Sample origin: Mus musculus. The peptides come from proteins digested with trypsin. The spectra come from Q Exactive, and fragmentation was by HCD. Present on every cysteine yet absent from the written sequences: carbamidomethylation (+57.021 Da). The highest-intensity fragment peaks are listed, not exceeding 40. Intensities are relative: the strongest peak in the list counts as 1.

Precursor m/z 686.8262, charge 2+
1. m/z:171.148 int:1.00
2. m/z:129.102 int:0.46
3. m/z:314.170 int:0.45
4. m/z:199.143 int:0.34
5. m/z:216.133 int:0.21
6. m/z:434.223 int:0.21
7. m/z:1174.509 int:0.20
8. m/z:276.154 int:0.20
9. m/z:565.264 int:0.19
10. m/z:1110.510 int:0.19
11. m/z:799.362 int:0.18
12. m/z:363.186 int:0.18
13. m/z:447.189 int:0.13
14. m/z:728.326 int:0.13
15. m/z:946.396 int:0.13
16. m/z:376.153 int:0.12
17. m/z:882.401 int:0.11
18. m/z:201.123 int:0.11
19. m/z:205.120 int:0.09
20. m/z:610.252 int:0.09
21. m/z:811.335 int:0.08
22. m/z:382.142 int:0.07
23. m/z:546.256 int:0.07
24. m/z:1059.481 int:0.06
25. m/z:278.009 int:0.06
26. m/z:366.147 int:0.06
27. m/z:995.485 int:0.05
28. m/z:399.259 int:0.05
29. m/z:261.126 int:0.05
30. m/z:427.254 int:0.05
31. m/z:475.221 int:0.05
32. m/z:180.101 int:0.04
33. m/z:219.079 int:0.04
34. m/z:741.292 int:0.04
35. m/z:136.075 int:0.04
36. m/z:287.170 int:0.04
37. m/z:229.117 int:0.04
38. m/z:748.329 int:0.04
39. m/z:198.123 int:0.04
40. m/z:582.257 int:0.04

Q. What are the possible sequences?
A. VVDLM(ox)AYMASKE
Match confidence: 99%

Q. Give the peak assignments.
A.
* 171.148 = a2
* 314.170 = b3
* 199.143 = b2
* 216.133 = internal SK
* 434.223 = y4
* 1174.509 = y10
* 276.154 = y2
* 565.264 = y5
* 1110.510 = y10-64
* 799.362 = y7
* 363.186 = y3
* 447.189 = internal DLM(ox)A
* 728.326 = y6
* 946.396 = y8
* 376.153 = internal DLM(ox)
* 882.401 = y8-64
* 201.123 = internal DL-28
* 382.142 = internal M(ox)AY
* 1059.481 = y9
* 366.147 = internal AYM
* 995.485 = y9-64
* 399.259 = a4
* 261.126 = internal LM(ox)
* 427.254 = b4
* 475.221 = internal VDLM(ox)
* 219.079 = internal M(ox)A
* 136.075 = Imm-Y
* 287.170 = internal ASK
* 229.117 = internal DL
* 198.123 = internal SK-18

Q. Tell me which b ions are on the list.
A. b2, b3 and b4.

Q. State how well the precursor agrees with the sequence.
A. By calculation the m/z is 686.8280, which means an error of -2.6 ppm.